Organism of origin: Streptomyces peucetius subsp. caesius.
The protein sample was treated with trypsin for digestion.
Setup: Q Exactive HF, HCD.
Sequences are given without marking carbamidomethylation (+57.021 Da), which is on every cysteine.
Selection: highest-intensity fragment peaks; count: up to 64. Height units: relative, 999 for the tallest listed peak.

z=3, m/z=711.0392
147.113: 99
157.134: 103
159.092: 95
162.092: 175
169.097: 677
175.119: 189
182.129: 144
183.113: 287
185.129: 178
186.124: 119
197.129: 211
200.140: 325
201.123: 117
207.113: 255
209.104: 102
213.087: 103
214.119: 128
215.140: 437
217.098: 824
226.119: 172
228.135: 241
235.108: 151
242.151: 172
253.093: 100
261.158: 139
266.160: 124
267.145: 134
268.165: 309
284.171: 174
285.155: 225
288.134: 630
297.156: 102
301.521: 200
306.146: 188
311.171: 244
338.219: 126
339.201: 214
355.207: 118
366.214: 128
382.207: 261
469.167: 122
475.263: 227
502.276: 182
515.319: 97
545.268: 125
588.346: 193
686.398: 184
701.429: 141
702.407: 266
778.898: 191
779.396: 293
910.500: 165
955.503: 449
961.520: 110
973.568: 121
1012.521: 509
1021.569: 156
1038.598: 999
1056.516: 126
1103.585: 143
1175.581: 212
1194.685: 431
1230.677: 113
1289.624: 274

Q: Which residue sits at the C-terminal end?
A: Lysine, symbol K.

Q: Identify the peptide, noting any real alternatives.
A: FSALGVPAVNYGPGDALFAHK, 0.99

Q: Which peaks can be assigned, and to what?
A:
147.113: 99 [y1]
157.134: 103 [unknown]
159.092: 95 [unknown]
162.092: 175 [unknown]
169.097: 677 [unknown]
175.119: 189 [unknown]
182.129: 144 [unknown]
183.113: 287 [unknown]
185.129: 178 [unknown]
186.124: 119 [unknown]
197.129: 211 [unknown]
200.140: 325 [unknown]
201.123: 117 [unknown]
207.113: 255 [a2]
209.104: 102 [unknown]
213.087: 103 [unknown]
214.119: 128 [unknown]
215.140: 437 [unknown]
217.098: 824 [b2-H2O]
226.119: 172 [unknown]
228.135: 241 [unknown]
235.108: 151 [b2]
242.151: 172 [internal ALG]
253.093: 100 [unknown]
261.158: 139 [unknown]
266.160: 124 [y2-H2O]
267.145: 134 [y2-NH3]
268.165: 309 [internal VPA]
284.171: 174 [y2]
285.155: 225 [internal AVN]
288.134: 630 [b3-H2O]
297.156: 102 [unknown]
301.521: 200 [unknown]
306.146: 188 [b3]
311.171: 244 [unknown]
338.219: 126 [unknown]
339.201: 214 [unknown]
355.207: 118 [y3]
366.214: 128 [unknown]
382.207: 261 [internal PAVN]
469.167: 122 [unknown]
475.263: 227 [unknown]
502.276: 182 [y4]
515.319: 97 [unknown]
545.268: 125 [internal PAVNY]
588.346: 193 [unknown]
686.398: 184 [y6]
701.429: 141 [unknown]
702.407: 266 [unknown]
778.898: 191 [y15²⁺]
779.396: 293 [y15²⁺ isotope]
910.500: 165 [unknown]
955.503: 449 [y9]
961.520: 110 [unknown]
973.568: 121 [unknown]
1012.521: 509 [y10]
1021.569: 156 [unknown]
1038.598: 999 [unknown]
1056.516: 126 [unknown]
1103.585: 143 [unknown]
1175.581: 212 [y11]
1194.685: 431 [unknown]
1230.677: 113 [unknown]
1289.624: 274 [y12]